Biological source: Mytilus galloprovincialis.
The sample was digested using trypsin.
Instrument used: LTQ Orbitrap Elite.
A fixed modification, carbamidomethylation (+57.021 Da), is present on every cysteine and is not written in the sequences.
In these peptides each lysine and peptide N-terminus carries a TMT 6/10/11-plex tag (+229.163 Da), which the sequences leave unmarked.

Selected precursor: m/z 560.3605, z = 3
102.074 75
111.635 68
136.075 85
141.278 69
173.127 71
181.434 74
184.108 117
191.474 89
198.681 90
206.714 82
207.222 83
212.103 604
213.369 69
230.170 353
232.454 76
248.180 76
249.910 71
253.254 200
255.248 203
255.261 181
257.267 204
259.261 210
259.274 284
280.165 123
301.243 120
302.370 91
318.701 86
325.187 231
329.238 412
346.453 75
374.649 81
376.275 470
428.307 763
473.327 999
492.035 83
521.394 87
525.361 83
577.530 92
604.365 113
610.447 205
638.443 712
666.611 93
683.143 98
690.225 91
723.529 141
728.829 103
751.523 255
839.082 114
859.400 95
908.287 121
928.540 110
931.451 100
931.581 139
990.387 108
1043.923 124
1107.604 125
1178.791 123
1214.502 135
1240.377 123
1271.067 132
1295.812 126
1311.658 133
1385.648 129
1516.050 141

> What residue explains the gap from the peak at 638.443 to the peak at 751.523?
The gap equals 113.080 and corresponds to leucine or isoleucine (L/I), which has a residue mass of 113.084.

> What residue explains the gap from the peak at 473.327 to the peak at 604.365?
Peak-to-peak difference 131.038; matches methionine (M), residue mass 131.040.

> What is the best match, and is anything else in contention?
* VVPILPNLMPK [99%]

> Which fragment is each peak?
230.170 = whole tag; 301.243 = a1; 325.187 = internal LPN; 329.238 = b1; 376.275 = y1; 428.307 = b2; 473.327 = y2; 525.361 = b3; 604.365 = y3; 610.447 = a4; 638.443 = b4; 723.529 = a5; 751.523 = b5; 928.540 = y6

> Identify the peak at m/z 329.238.
m/z 329.238 is labelled b1, which refers to the first residue (V), charge 1+.

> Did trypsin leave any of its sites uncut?
Zero missed sites.

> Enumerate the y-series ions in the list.
y1, y2, y3 and y6.